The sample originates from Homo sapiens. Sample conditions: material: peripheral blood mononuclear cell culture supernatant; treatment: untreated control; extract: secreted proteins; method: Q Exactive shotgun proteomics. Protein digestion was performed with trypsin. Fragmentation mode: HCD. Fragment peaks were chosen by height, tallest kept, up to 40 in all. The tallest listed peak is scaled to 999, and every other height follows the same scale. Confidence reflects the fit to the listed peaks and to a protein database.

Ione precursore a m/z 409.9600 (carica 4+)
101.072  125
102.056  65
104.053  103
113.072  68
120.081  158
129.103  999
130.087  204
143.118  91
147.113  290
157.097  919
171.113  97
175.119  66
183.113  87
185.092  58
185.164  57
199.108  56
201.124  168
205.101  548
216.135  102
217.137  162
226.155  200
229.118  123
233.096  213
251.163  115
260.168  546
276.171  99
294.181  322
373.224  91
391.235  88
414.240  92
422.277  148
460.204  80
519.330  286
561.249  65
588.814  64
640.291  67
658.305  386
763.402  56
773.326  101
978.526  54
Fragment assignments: 102.056 imm. E; 104.053 imm. M; 120.081 imm. F; 129.103 y1-H2O; 130.087 y1-NH3; 147.113 y1; 205.101 a2; 233.096 b2; 260.168 y4++; 276.171 y2-H2O; 294.181 y2; 373.224 int. PKF; 422.277 y3; 460.204 int. SKED; 519.330 y4; 588.814 y10++; 658.305 int. PTSKED; 763.402 y6; 978.526 y8
Ranking:
1. TMIDPTSKEDPKFK | 99%
Share of listed intensity explained: 62%
Observed mass: 1635.811 Da